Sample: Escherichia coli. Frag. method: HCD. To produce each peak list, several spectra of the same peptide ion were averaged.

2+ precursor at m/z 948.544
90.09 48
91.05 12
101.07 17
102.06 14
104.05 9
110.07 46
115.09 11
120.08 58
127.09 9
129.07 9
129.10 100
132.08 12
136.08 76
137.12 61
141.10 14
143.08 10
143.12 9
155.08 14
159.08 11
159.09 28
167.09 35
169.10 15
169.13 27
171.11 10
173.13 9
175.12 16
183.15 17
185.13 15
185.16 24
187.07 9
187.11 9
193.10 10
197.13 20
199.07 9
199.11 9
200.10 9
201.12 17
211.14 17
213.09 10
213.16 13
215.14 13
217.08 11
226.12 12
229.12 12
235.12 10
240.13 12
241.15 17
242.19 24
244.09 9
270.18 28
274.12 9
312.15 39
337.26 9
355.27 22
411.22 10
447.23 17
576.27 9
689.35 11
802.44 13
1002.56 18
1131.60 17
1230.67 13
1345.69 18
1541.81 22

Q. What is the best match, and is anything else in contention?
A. LKLPVDVESLLIEASNR, secure, 99%

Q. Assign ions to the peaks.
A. imm E = 102.06 | y1 = 175.12 | b2 = 242.19 | b3-H2O = 337.26 | b3 = 355.27 | y4 = 447.23 | y5 = 576.27 | y6 = 689.35 | y7 = 802.44 | y9 = 1002.56 | y10 = 1131.60 | y11 = 1230.67 | y12 = 1345.69 | y14 = 1541.81

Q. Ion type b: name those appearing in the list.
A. b2 and b3.

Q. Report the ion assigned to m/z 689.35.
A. The ion y6 accounts for m/z 689.35: the last 6 residues (IEASNR), charge 1+.

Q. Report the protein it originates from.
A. Relaxosome protein TraY (traY, P06627), residues 16 to 32.